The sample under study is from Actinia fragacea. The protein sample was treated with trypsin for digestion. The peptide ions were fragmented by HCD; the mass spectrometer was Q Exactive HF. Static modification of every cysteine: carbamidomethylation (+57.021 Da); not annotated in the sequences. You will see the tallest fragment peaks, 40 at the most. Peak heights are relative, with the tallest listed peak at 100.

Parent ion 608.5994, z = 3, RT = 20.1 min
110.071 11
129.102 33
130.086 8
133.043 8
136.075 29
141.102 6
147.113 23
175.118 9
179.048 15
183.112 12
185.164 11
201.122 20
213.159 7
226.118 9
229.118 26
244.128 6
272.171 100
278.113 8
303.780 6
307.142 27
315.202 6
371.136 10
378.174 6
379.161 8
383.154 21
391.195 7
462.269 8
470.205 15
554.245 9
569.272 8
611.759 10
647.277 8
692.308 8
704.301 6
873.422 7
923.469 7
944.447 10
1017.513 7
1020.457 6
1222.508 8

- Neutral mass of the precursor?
  1822.776 Da, from (m/z − 1.00728) × 3.

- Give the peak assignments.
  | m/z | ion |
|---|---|
| 147.113 | y1 +K |
| 307.142 | y2 +C |
| 470.205 | y3 +Y |
| 569.272 | y4 +V |
| 378.174 | y6++ +GE |
| 1222.508 | y10 |
| 611.759 | y10++ |
| 647.277 | y11++ +A |
| 704.301 | y12++ +N |
| 229.118 | b2 +LD |
| 129.102 | y1-H2O |
| 130.086 | y1-NH3 |
| 201.122 | a2 |
| 110.071 | imm H |
| 133.043 | imm C(cam) |
| 136.075 | imm Y |

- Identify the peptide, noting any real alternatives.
  LDSTNANSHEGEVYCK
ID confidence: very high, 99%

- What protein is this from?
  Cysteine and glycine-rich protein 1-like (LOC116306377, A0A6P8IYN5, Actinia tenebrosa), residues 183 to 198.

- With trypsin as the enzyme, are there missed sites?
  Missed cleavages: none.

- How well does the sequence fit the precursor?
  That is an error of -1.5 ppm, since the calculated m/z is 608.6003.